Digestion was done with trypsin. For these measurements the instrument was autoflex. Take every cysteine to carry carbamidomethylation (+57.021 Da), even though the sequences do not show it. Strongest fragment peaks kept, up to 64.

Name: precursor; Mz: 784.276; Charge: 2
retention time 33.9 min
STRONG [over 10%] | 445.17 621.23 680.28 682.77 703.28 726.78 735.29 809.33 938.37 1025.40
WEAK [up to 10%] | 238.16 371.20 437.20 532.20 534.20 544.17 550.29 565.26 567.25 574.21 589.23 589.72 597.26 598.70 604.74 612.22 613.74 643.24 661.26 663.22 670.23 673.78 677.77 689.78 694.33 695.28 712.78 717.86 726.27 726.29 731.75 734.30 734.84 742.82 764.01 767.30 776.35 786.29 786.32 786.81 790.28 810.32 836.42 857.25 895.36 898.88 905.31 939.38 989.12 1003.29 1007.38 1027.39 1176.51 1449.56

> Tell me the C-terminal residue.
That is arginine (R).

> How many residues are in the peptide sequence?
12 residues long.

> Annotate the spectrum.
y(3) = 437.20; b(4)-H3PO4 = 445.17; b(5)-H3PO4 = 532.20; y(4) = 565.26; y(10)-H3PO4²⁺ = 621.23; b(6)-H3PO4 = 661.26; y(10)²⁺ = 670.23; y(11)-H3PO4²⁺ = 677.77; y(5) = 680.28; precursor-H3PO4²⁺ = 735.29; b(7)-H3PO4 = 790.28; y(6) = 809.33; b(8)-H3PO4 = 905.31; y(7) = 938.37; b(8) = 1003.29; y(8)-H2O = 1007.38; y(8) = 1025.40

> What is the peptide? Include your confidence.
  DLS(+79.97)M(+15.99)SEEDQMMR [98%]

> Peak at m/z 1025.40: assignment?
m/z 1025.40 corresponds to y(8), i.e. the last 8 residues (SEEDQMMR), charge 1+.

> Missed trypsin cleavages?
None.